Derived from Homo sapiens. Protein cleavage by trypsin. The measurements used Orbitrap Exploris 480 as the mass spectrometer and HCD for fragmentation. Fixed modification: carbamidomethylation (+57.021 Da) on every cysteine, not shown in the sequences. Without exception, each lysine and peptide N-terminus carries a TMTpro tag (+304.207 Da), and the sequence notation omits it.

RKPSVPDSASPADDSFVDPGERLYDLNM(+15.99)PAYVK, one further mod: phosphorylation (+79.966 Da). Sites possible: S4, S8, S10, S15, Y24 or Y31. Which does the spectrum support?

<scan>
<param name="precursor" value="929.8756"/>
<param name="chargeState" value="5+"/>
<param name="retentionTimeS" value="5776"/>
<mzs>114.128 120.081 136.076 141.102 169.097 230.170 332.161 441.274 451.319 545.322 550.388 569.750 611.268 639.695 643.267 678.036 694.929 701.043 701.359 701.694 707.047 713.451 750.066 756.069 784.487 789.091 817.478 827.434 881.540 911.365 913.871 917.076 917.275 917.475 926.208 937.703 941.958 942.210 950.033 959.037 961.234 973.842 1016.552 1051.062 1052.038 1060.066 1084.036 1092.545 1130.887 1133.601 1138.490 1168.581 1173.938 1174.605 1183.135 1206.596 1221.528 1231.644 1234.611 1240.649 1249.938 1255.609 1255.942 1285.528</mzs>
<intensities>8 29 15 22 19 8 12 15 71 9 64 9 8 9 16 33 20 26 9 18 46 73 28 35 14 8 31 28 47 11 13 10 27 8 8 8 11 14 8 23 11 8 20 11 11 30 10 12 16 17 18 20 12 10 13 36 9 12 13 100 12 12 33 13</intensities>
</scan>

The modification lies on Y24, hence RKPSVPDSASPADDSFVDPGERLY(+79.97)DLNM(+15.99)PAYVK. Fits Y24, not Y31: y3 at 713.451, y5 at 881.540 and b27+++ at 1206.596. b15+++ at 707.047, b16+++ at 756.069 and b18++ at 1240.649: consistent with Y24, not with S15. The observation of b15+++ at 707.047, b16+++ at 756.069 and b18++ at 1240.649 is consistent with Y24 and inconsistent with S10.

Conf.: 98%
Peak annotations: 120.081 -> immonium F, 136.076 -> immonium Y, 141.102 -> int(PA-CO), 169.097 -> int(PA), 332.161 -> int(PAY), 441.274 -> y5++, 451.319 -> y1, 545.322 -> b10+++, 550.388 -> y2, 639.695 -> b13+++, 678.036 -> b14+++, 694.929 -> b7++, 707.047 -> b15+++, 713.451 -> y3, 756.069 -> b16+++, 784.487 -> y4, 789.091 -> b17+++, 817.478 -> b10++, 827.434 -> b18+++, 881.540 -> y5, 917.076 -> parent-CH4SO^5, 917.275 -> parent-CH4SO^5 13C, 917.475 -> parent-CH4SO^5 13C2, 950.033 -> b13-H2O++, 959.037 -> b13++, 973.842 -> b22+++, 1016.552 -> b14++, 1051.062 -> b15-H2O++, 1060.066 -> b15++, 1092.545 -> b24+++, 1130.887 -> b25+++, 1133.601 -> b16++, 1168.581 -> b26+++, 1183.135 -> b17++, 1206.596 -> b27+++, 1231.644 -> b18-H2O++, 1240.649 -> b18++, 1255.609 -> b28+++, 1255.942 -> b28+++ 13C